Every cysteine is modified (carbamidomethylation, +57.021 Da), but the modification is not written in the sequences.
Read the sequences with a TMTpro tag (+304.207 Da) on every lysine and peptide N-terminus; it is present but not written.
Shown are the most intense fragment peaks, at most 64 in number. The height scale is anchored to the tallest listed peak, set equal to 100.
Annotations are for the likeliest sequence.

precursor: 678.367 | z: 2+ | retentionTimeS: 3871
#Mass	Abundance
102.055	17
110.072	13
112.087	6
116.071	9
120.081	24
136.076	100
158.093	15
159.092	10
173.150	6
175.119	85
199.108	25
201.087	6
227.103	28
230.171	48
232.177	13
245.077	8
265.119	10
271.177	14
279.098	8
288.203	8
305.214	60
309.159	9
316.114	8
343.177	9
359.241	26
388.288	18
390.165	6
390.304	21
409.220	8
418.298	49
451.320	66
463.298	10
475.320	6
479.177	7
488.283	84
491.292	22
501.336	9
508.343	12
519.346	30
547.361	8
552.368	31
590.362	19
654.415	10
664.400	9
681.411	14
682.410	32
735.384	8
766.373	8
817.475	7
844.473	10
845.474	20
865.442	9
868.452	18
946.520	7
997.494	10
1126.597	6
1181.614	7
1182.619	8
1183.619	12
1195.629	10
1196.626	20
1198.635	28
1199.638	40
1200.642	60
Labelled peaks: y1 +R at 175.119, y2 +I at 288.203, y3 +A at 359.241, y4 +E at 488.283, y6 +YD at 766.373, y7 +V at 865.442, b1 +W at 491.292, b2 +V at 590.362, b4 +YD at 868.452, b5 +E at 997.494, b7 +AI at 1181.614, y1-NH3 at 158.093, y2-NH3 at 271.177, a1 at 463.298, int(DEA) at 316.114, int(YDEA) at 479.177, imm(E) at 102.055, imm(R-NH3) at 112.087, imm(Y) at 136.076, imm(W) at 159.092, cleaved tag at 305.214, b7 isotope at 1182.619
Possible peptides: {"WVYDEAIR": 0.99}
Molecular formula: C57[13C]7H95N13[15N]2O17
Calculated monoisotopic mass: 1354.7206 Da
Bond coverage: 6 of 7
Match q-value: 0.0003
Order not shown by the fragments: Y3-D4

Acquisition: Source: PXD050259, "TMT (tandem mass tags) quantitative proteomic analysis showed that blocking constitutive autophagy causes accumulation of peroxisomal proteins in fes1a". The sample originates from Arabidopsis thaliana. Proteolytic enzyme: trypsin. MS instrument: Q Exactive HF | fragmentation: HCD.